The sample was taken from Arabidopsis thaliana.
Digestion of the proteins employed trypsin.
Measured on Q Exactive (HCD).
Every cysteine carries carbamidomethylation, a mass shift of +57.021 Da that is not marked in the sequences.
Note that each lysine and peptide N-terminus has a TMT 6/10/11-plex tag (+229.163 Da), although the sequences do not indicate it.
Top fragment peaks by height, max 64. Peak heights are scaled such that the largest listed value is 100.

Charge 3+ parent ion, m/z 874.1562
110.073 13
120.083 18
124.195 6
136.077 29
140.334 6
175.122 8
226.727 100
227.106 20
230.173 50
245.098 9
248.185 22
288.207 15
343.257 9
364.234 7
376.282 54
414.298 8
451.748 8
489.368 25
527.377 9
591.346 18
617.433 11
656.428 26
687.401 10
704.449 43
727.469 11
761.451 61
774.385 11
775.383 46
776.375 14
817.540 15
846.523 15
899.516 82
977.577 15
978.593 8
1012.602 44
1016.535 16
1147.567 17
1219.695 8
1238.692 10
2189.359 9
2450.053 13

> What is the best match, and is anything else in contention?
LALEAGDLPEYNQCLSQLK - 99%

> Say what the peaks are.
Y immonium = 136.077; int. PE = 227.106; intact tag = 230.173; b1 = 343.257; y1 = 376.282; b2 = 414.298; y2 = 489.368; b3 = 527.377; y3 = 617.433; b4 = 656.428; y4 = 704.449; b5 = 727.469; y5 = 817.540; b7 = 899.516; y6 = 977.577; y6 isotope = 978.593; b8 = 1012.602; y8 = 1219.695; b10 = 1238.692